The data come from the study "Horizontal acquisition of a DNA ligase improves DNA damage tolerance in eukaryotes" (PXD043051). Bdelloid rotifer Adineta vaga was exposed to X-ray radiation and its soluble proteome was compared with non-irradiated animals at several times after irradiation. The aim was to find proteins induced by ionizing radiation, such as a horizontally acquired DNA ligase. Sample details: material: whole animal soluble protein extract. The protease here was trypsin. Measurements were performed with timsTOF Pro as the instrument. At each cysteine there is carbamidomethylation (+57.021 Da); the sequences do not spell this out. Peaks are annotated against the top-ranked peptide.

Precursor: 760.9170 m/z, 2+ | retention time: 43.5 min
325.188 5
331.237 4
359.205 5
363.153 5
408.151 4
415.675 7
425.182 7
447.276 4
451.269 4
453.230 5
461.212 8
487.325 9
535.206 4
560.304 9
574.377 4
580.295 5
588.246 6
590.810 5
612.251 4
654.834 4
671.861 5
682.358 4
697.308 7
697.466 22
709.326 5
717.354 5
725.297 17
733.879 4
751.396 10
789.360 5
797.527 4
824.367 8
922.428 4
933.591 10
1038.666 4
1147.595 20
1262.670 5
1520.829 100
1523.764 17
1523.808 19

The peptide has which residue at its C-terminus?
That is lysine (K).

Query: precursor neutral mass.
Subtract 1.00728 from the m/z and multiply the result by 2: 1519.819 Da.

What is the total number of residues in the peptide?
Number of residues: 13.

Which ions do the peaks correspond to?
- 1520.829: p
- 697.466: y6
- 1147.595: b10
- 725.297: b6
- 933.591: y8
- 487.325: y4
- 461.212: b8²⁺
- 824.367: b7
- 697.308: a6
- 425.182: b4
- 588.246: b5
- 363.153: b6²⁺
- 447.276: int HVPL

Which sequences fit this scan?
DTAHYHVPLLLNK (99%)

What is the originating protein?
5-hydroxyisourate hydrolase (JYZ213_LOCUS32269, A0A815DME2, Adineta steineri), residues 88 to 100 (shared; other genes: 1).

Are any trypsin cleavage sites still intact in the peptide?
There are none.

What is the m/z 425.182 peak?
m/z 425.182 corresponds to b4, i.e. the first 4 residues (DTAH), charge 1+.

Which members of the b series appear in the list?
b4, b5, b6, b7, b8 and b10.